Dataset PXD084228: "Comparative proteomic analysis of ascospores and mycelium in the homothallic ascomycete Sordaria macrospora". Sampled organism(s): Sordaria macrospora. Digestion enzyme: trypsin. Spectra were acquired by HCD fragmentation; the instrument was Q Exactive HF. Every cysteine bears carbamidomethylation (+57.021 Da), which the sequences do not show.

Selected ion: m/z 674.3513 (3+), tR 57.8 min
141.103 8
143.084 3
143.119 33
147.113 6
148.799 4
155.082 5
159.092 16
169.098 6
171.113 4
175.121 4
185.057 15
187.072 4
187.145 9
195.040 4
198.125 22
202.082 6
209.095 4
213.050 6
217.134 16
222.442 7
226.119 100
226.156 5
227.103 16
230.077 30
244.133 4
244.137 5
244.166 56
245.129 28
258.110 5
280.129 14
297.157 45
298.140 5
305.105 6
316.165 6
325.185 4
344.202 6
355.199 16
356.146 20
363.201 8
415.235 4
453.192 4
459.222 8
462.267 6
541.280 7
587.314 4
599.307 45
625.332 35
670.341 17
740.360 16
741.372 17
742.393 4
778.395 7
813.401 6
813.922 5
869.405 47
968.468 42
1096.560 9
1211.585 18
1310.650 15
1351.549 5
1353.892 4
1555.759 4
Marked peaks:
175.121	y1 +R
363.201	y3 +TS
462.267	y4 +V
625.332	y5 +Y
740.360	y6 +D
869.405	y7 +E
968.468	y8 +V
1096.560	y9 +K
1211.585	y10 +D
1310.650	y11 +V
813.401	y14^2+ +APF
171.113	b2 +GI
244.137	y2-H2O
245.129	y2-NH3
143.119	a2
297.157	int PQA
316.165	int APF
415.235	int APFV
459.222	int PFVD
541.280	int PQAPF
Best match: GIPQAPFVDKVEDYVTSR 99%
Chemical formula: C91H141N23O29; Share of listed intensity explained: 39%; Precursor neutral mass: 2020.032 Da